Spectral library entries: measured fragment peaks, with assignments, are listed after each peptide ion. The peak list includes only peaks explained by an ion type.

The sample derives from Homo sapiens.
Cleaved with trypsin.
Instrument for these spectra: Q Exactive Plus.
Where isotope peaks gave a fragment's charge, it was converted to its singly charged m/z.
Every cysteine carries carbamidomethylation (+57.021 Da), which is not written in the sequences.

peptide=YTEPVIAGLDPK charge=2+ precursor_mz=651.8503
102.055 12 imm. E
129.102 13 y1-H2O
136.075 66 imm. Y
147.112 11 y1
169.133 23 internal PV-CO
185.128 3 internal IA
197.128 31 internal PV
213.086 6 internal DP
226.154 13 y2-H2O
237.122 28 a2
242.149 4 internal IAG
244.165 100 y2
247.107 71 b2-H2O
265.117 15 b2
310.211 19 internal PVI
357.175 11 internal AGLD
359.190 8 y3
376.148 15 b3-H2O
381.249 8 internal PVIA
438.266 9 internal PVIAG
529.296 19 y5
551.357 4 internal PVIAGL
600.333 33 y6
713.416 28 y7
812.486 8 y8
909.536 50 y9
1038.576 8 y10
Conf.: firm, 99%

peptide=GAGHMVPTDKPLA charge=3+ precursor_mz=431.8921
101.071 41 a2
104.053 58 imm. M
110.071 47 imm. H
129.065 17 b2
295.150 25 a4
300.190 70 y3
323.145 33 b4
326.126 35 internal GHM
426.189 17 a5
428.285 11 y4
442.228 27 internal PTDK
454.184 52 b5
525.257 100 a6
543.311 13 y5
553.252 51 b6
644.359 16 y6
723.399 13 y7-H2O
741.410 28 y7
Conf.: firm, 99%

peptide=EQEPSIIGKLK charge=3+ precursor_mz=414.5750
86.097 100 imm. L/I
101.071 5 imm. Q
102.055 16 a1
129.103 35 y1-H2O
130.087 10 y1-NH3
147.113 14 y1
240.098 20 b2-H2O
241.082 4 b2-NH3
260.197 12 y2
299.208 9 internal IGK
369.141 5 b3-H2O
387.153 4 b3
412.294 9 internal IIGK
445.315 32 y4
558.397 28 y5
671.484 5 y6
758.514 9 y7
855.574 8 y8
Conf.: firm, 99%